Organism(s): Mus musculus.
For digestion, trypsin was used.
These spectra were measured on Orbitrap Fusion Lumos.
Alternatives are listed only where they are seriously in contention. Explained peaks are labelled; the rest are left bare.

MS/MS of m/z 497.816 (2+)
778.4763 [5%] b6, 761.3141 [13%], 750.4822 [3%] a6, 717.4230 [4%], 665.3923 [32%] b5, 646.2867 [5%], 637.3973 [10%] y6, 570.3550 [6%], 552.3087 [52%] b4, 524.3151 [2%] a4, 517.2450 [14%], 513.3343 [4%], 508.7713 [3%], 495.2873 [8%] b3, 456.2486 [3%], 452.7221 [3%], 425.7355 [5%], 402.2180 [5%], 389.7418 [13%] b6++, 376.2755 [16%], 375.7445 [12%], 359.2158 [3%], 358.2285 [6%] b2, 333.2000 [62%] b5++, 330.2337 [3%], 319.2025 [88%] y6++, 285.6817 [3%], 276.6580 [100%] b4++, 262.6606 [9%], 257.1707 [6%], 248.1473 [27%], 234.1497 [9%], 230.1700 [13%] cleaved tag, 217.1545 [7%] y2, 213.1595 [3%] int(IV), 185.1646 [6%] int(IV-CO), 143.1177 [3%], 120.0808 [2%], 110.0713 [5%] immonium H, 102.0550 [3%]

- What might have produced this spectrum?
  #1 (tmt)-GAHGIIVV | highly likely

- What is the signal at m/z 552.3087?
  What appears at m/z 552.3087 is b4, namely the first 4 residues (GAHG), charge 1+.

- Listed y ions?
  y2 and y6.

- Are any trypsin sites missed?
  None were missed.

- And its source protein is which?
  Ras-related protein Rab-1A (Rab1a, P62821), residues 83 to 90 (shared; other genes: 1).